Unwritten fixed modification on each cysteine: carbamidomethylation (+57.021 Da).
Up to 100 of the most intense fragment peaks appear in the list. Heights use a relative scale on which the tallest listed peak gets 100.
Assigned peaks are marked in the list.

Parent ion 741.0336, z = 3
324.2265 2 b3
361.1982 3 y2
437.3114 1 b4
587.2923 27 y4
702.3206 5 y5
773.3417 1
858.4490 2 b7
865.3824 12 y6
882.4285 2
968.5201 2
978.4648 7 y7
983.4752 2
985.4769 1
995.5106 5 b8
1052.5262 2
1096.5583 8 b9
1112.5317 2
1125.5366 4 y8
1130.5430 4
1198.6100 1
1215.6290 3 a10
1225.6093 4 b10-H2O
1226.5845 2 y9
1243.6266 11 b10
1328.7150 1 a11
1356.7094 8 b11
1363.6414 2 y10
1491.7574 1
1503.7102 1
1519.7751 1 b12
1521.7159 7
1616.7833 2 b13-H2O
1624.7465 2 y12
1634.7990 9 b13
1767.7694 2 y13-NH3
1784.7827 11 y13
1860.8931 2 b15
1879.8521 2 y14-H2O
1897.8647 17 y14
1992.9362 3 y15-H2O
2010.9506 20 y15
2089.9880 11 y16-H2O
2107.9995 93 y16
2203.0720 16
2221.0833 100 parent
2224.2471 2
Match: IPLLCNFHTFLYDPEWR
Reliability: 0.99
Modified residues: only the fixed ones
Matched intensity: 90%
Bond coverage: 13 of 16
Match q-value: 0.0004
Observed mass: 2220.079 Da
Order taken from the database: N6-F7, P14-E15, W16-R17

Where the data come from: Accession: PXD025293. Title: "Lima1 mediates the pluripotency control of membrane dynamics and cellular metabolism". Sample species: Mus musculus. The study examines the role of Lima1 in mouse embryos and pluripotent stem cells, including its control by the naive pluripotency circuit and its function in membrane blebbing and mitochondrial energetics. This proteomics dataset identifies potential Lima1 interactors by proximity-dependent biotinylation followed by enrichment of biotinylated peptides. The sample: treatment: proximity-dependent biotinylation of Lima1 interactors; extract: anti-biotin antibody enrichment of biotinylated peptides. Cleavage enzyme: trypsin. Data acquired on timsTOF Pro. Processing: isotope clusters collapsed and converted to charge 1; other peaks left as measured.